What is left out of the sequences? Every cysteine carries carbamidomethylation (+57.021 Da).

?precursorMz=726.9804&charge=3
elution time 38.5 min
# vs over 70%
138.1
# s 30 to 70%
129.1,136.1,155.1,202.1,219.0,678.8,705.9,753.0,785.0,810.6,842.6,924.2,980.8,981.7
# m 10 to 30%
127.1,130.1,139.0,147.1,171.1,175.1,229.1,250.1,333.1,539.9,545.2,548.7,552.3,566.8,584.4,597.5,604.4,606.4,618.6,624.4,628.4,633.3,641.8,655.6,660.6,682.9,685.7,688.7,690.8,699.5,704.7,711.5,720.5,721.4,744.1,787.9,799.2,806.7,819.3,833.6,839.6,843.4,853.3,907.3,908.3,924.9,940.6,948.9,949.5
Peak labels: y1 +K 147.1 | y9++ 548.7 | y10++ +D 606.4 | y12++ +EV 720.5 | y13++ +E 785.0 | y14++ +D 842.6 | y15++ +Y 924.2 | y16++ +N 980.8 | b2 +AM(+15.99) 219.0 | b3 +N 333.1 | y1-H2O 129.1 | y8-H2O 949.5 | immonium Y 136.1
Proposed peptides:
- AM(+15.99)NYDEEVDETREVSM(+15.99)TK [99%]
Modifications: oxidation on M2 and oxidation on M16 | Molecular formula: C87H139N23O38S2 | Precursor error: +4.6 ppm | Share of listed intensity explained: 26% | Bond coverage: 8 of 17 | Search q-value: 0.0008 | Protein match: Titin (TTN, Q8WZ42) | Measured neutral mass: 2177.919 Da

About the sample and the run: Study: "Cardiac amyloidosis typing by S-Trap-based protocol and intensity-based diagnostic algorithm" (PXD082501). Derived from Homo sapiens. Recorded for this sample: material: endomyocardial biopsy, amyloid-rich microdissected area; clinical group: cardiac amyloidosis; extract: S-Trap tryptic digest. The proteins underwent trypsin digestion. Note that the data were acquired on Orbitrap Fusion with HCD fragmentation. The fragment scans are low resolution (about ±0.5 m/z).